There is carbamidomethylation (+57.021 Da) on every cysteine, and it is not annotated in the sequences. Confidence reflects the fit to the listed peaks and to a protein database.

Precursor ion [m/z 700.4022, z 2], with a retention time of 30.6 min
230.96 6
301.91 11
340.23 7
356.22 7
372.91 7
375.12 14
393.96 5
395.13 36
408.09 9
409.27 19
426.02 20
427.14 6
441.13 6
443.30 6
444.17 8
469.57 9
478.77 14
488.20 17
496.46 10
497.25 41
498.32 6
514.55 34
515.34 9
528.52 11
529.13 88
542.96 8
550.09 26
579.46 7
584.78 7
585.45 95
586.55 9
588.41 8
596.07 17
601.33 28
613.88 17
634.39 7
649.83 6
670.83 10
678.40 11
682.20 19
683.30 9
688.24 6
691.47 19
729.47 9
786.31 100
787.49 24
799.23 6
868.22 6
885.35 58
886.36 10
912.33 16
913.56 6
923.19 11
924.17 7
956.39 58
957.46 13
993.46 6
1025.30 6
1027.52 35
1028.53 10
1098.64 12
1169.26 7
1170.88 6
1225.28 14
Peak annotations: 230.96 b2; 301.91 b3; 372.91 b4; 375.12 y3; 426.02 b5-H2O; 427.14 b5-H2O isotope; 443.30 y8 2+; 444.17 b5; 478.77 y9 2+; 488.20 y4; 497.25 b6-H2O; 498.32 b6-H2O isotope; 514.55 y10 2+; 585.45 y12 2+; 596.07 b7-H2O; 601.33 y5; 649.83 y13 2+; 691.47 precursor-H2O 2+; 729.47 y6; 786.31 y7; 787.49 y7 isotope; 799.23 b9; 885.35 y8; 886.36 y8 isotope; 912.33 b10; 956.39 y9; 957.46 y9 isotope; 1025.30 b11; 1027.52 y10; 1028.53 y10 isotope; 1098.64 y11; 1225.28 b13
Possible sequences: {"TEAAAAVGKLIAER": "99%"}
Modifications: none; Chemical formula: C60H106N18O20; Mass error: +4.8 ppm; Source protein: Large ribosomal subunit protein uL18 (rplR, A0A2T5IP88); Location: 69-82; Stretches of unproven order: A12-E13

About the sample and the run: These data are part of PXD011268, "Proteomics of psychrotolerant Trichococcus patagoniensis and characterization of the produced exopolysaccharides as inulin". This sample is of Trichococcus patagoniensis origin. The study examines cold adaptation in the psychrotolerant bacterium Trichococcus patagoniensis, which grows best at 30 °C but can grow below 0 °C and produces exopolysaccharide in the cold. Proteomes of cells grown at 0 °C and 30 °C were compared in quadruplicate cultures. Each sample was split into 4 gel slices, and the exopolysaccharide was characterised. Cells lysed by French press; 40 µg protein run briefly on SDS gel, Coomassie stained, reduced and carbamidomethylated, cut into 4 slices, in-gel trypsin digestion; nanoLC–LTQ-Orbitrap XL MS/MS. Sample details: strain: DSM 18806T; material: cells; treatment: growth at 30 °C; extract: French press lysate, in-gel tryptic digest; fraction: gel slice d. The proteins were cleaved with trypsin. Spectra were acquired by CID fragmentation. Fragment m/z values are accurate only to about 0.5.